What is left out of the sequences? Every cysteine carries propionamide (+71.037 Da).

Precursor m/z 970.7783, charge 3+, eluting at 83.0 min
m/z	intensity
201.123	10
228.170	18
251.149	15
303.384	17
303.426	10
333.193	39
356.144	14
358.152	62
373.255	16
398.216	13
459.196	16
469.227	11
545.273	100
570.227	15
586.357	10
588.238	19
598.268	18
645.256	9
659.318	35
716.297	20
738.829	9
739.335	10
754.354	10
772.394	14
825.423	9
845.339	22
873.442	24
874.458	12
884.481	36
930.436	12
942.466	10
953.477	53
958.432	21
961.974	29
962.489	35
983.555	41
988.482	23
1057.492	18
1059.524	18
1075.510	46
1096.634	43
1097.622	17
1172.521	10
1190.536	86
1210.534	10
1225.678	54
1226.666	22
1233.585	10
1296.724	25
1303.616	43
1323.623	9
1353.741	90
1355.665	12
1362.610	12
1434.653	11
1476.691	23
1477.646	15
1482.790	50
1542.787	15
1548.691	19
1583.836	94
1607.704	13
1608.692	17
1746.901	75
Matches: {"VKPEELESFCEGGMLDSDTLNPDWK": "firm, 99%"}
Mods: only the fixed ones | Molecular formula: C126H192N30O45S2 | Calculated mass: 2909.3099 Da | Precursor error: +1.1 ppm | Backbone bonds with an ion: 15 of 24 | Organism: Homo sapiens | Neutral mass: 2909.313 Da | Stretches of unproven order: V1-K2, P3-E7, S8-F9, P22-D23, W24-K25
Assignments:
b2: 228.170
y2: 333.193
internal PEE: 356.144
internal PEEL: 469.227
y4: 545.273
internal PEELE: 598.268
y5: 659.318
b13^2: 738.829
b13^2+i: 739.335
y6: 772.394
b7: 825.423
y7: 873.442
y8: 988.482
y9-18: 1057.492
b9: 1059.524
y9: 1075.510
y10-18: 1172.521
y10: 1190.536
b10: 1233.585
y11: 1303.616
b11: 1362.610
y12: 1434.653
b13: 1476.691
y14: 1548.691
b14: 1607.704

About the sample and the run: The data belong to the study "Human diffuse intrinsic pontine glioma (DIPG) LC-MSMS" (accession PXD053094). Sample species: Homo sapiens. The sample: material: anti-Flag immunoprecipitate from whole-cell lysate; extract: Flag affinity pull-down, SDS-PAGE gel bands. The protease here was trypsin. For these measurements the instrument was Q Exactive HF and fragmentation was done by HCD.